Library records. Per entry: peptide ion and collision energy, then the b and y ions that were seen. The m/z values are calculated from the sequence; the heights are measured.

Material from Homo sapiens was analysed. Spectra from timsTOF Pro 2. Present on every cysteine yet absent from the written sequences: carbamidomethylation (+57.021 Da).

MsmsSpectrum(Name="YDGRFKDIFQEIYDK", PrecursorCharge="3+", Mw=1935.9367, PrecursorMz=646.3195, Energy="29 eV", peak_list=[
    (279.098, 58, "b2"),
    (425.203, 73, "y3"),
    (441.709, 60, "b7(2+)"),
    (498.251, 36, "b8(2+)"),
    (538.287, 50, "y4"),
    (571.785, 100, "b9(2+)"),
    (649.835, 9, "y10(2+)"),
    (667.330, 47, "y5"),
    (700.336, 41, "b11(2+)"),
    (756.878, 54, "b12(2+)"),
    (795.388, 25, "y6"),
    (829.930, 59, "y13(2+)"),
    (838.409, 57, "b13(2+)"),
    (882.410, 20, "b7"),
    (887.444, 75, "y14(2+)"),
    (895.923, 59, "b14(2+)"),
    (942.457, 83, "y7"),
    (995.495, 42, "b8"),
    (1055.541, 46, "y8"),
    (1170.568, 36, "y9")
])

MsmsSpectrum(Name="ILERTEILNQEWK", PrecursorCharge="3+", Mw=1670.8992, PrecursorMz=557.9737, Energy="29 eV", peak_list=[
    (227.175, 52, "b2"),
    (333.192, 42, "y2"),
    (371.708, 90, "b6(2+)"),
    (530.277, 68, "y8(2+)"),
    (590.293, 49, "y4"),
    (605.843, 95, "b10(2+)"),
    (658.852, 75, "y10(2+)"),
    (704.336, 72, "y5"),
    (723.373, 100, "y11(2+)"),
    (742.409, 50, "b6"),
    (779.915, 78, "y12(2+)"),
    (817.420, 35, "y6"),
    (855.493, 61, "b7"),
    (930.504, 54, "y7"),
    (968.578, 57, "b8"),
    (1160.595, 13, "y9")
])

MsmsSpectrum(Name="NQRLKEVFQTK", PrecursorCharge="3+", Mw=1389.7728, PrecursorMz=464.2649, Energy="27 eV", peak_list=[
    (248.160, 51, "y2"),
    (376.219, 55, "y3"),
    (385.219, 80, "b6(2+)"),
    (399.210, 82, "b3"),
    (434.754, 100, "b7(2+)"),
    (440.250, 55, "y7(2+)"),
    (508.288, 57, "b8(2+)"),
    (512.294, 41, "b4"),
    (523.287, 87, "y4"),
    (572.317, 55, "b9(2+)"),
    (574.843, 35, "y9(2+)"),
    (622.356, 70, "y5"),
    (622.841, 59, "b10(2+)"),
    (638.872, 79, "y10(2+)"),
    (640.389, 51, "b5"),
    (751.398, 47, "y6"),
    (769.432, 31, "b6"),
    (868.500, 45, "b7"),
    (879.493, 10, "y7")
])

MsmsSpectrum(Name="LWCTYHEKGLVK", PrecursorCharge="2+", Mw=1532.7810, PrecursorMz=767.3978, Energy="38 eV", peak_list=[
    (246.181, 77, "y2"),
    (300.171, 66, "b2"),
    (416.287, 52, "y4"),
    (460.201, 64, "b3"),
    (544.382, 10, "y5"),
    (673.424, 51, "y6"),
    (810.483, 100, "y7"),
    (861.371, 47, "b6"),
    (973.547, 39, "y8"),
    (990.414, 36, "b7"),
    (1074.594, 57, "y9"),
    (1118.509, 14, "b8"),
    (1175.530, 39, "b9"),
    (1234.625, 66, "y10"),
    (1288.614, 61, "b10"),
    (1387.683, 53, "b11")
])

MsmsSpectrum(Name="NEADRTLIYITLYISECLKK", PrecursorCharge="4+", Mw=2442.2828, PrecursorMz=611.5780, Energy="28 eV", peak_list=[
    (244.093, 39, "b2"),
    (275.208, 29, "y2"),
    (520.776, 37, "y8(2+)"),
    (538.772, 22, "b9(2+)"),
    (548.323, 25, "y4"),
    (577.318, 21, "y9(2+)"),
    (595.314, 10, "b10(2+)"),
    (627.842, 50, "y10(2+)"),
    (645.838, 34, "b11(2+)"),
    (677.365, 20, "y5"),
    (684.384, 90, "y11(2+)"),
    (687.306, 36, "b6"),
    (702.380, 39, "b12(2+)"),
    (764.397, 100, "y6"),
    (765.915, 36, "y12(2+)"),
    (800.390, 45, "b7"),
    (822.457, 21, "y13(2+)"),
    (877.481, 31, "y7"),
    (883.970, 24, "b15(2+)"),
    (913.474, 29, "b8"),
    (1040.544, 46, "y8"),
    (1076.537, 20, "b9"),
    (1153.629, 19, "y9")
])